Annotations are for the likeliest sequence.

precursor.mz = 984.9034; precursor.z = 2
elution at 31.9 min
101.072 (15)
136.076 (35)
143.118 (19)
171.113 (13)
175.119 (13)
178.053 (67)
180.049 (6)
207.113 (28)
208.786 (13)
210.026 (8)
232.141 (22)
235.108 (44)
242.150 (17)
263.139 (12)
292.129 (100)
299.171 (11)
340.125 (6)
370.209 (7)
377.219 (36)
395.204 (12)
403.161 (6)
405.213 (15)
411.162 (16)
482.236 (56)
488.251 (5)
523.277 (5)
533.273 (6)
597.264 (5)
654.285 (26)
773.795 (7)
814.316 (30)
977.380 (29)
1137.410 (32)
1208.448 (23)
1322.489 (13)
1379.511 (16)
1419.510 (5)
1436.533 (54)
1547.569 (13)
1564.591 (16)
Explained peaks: 175.119 y1+, 232.141 y2+, 395.204 y3+, 482.236 y4+, 597.264 y5+, 654.285 y6+, 814.316 y7+, 977.380 y8+, 1137.410 y9+, 1208.448 y10+, 1322.489 y11+, 1379.511 y12+, 1436.533 y13+, 1564.591 y14+, 235.108 b2+, 292.129 b3+, 405.213 b4+, 533.273 b5+, 1419.510 y13-NH3+, 1547.569 y14-NH3+, 773.795 y14-H2O++, 207.113 a2+, 377.219 a4+, 143.118 int(GL-CO), 171.113 int(GL), 242.150 int(LQ), 299.171 int(GLQ), 370.209 int(AGLQ), 101.072 immonium Q, 136.076 immonium Y
Candidates: {"YAGLQGGNAC[Carbamidomethyl]YC[Carbamidomethyl]GDSYGR": 0.99}
Elemental formula: C81H117N25O29S2
Calculated mass: 1967.7890 Da
Backbone bonds with an ion: 16 of 17
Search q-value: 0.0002

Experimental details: This sample is of Macrostomum lignano origin. Conditions of this sample: strain: DV1; material: tail tissue; extract: deglycosylated. Peptides were generated by digestion with trypsin. Instrument and fragmentation method: Q Exactive, HCD.